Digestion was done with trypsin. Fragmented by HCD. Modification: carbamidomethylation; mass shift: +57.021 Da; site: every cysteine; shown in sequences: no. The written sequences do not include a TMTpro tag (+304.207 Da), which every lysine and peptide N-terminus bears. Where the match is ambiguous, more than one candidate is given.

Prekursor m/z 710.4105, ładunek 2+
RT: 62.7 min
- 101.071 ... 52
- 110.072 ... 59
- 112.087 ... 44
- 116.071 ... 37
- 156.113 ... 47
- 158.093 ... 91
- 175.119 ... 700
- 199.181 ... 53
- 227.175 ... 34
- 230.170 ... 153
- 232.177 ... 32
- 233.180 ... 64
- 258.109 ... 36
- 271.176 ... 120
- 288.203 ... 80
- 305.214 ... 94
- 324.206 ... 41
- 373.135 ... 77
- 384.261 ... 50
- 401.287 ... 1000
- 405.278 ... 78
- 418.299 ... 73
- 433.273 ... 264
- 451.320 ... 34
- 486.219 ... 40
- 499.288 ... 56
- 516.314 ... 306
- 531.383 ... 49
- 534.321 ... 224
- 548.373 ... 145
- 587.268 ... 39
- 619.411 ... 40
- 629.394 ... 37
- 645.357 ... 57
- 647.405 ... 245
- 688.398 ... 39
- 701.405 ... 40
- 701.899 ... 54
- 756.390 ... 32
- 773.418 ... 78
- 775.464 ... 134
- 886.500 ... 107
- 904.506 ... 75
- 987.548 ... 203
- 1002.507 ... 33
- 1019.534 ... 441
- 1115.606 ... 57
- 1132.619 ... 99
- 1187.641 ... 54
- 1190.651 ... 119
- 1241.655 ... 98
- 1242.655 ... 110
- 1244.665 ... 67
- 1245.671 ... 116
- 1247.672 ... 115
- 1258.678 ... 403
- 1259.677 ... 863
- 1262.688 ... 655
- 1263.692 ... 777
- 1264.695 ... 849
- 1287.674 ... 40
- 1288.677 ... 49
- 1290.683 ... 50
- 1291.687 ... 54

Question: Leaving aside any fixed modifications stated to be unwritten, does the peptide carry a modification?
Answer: No modification to report.

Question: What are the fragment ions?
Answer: 175.119 y1; 288.203 y2; 401.287 y3; 516.314 y4; 645.357 y5; 773.418 y6; 886.500 y7; 987.548 y8; 433.273 b1; 534.321 b2; 647.405 b3; 775.464 b4; 904.506 b5; 1019.534 b6; 1132.619 b7; 158.093 y1-NH3; 271.176 y2-NH3; 384.261 y3-NH3; 499.288 y4-NH3; 756.390 y6-NH3; 629.394 b3-H2O; 1002.507 b6-NH3; 405.278 a1; 619.411 a3; 701.405 p-H2O²⁺; 701.899 p-NH3²⁺; 199.181 internal LL-CO; 227.175 internal LL; 258.109 internal QE; 373.135 internal QED; 486.219 internal LQED; 101.071 immonium Q; 112.087 immonium R-NH3; 305.214 cleaved tag

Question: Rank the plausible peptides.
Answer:
  QTLQEDLLR - near certain